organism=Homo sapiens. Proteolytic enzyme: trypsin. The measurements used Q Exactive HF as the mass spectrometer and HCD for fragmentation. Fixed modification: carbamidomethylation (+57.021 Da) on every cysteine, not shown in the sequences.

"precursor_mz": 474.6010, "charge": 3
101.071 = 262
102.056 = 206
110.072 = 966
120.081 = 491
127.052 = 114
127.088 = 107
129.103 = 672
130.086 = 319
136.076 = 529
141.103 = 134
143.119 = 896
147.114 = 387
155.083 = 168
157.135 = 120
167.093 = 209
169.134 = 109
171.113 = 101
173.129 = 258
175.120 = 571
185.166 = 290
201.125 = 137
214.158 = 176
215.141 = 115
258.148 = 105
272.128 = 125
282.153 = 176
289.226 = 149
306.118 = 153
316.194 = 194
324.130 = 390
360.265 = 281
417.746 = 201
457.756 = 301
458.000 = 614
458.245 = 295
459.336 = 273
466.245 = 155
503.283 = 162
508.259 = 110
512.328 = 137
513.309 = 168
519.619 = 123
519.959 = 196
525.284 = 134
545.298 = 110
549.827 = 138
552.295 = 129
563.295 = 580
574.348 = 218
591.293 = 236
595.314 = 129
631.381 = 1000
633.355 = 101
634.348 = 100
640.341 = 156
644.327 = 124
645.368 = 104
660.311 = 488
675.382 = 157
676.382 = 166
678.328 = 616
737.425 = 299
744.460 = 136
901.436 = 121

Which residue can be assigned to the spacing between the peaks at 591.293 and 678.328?
The separation is 87.035, consistent with serine (S) at residue mass 87.032.

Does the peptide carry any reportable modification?
Yes, this peptide carries methylation on K13.

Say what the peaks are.
147.11 = y1 +K, 289.23 = y2 +K[Methyl], 360.27 = y3 +A, 459.34 = y4 +V, 574.35 = y5 +D, 631.38 = y6 +G, 316.19 = y6++, 744.46 = y7 +I, 549.83 = y11++, 324.13 = b3 +GEH, 591.29 = b6 +PGL, 678.33 = b7 +S, 129.10 = y1-H2O, 130.09 = y1-NH3, 306.12 = b3-H2O, 660.31 = b7-H2O, 563.30 = a6, 258.15 = int. GLS, 272.13 = int. GDV, 102.06 = imm E, 110.07 = imm H

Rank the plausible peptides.
GEHPGLSIGDVAK[Methyl]K
Confidence in the match: 0.90

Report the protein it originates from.
High mobility group protein B1 (HMGB1, P09429), residues 115 to 128; the same sequence is also encoded elsewhere (other genes: 1).

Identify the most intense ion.
The ion observed at m/z 631.381 is y6. It represents the last 6 residues (GDVAKK), charge 1+.

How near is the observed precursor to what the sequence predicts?
Theoretical m/z 474.5964; mass error +9.7 ppm.

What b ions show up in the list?
b3, b6 and b7.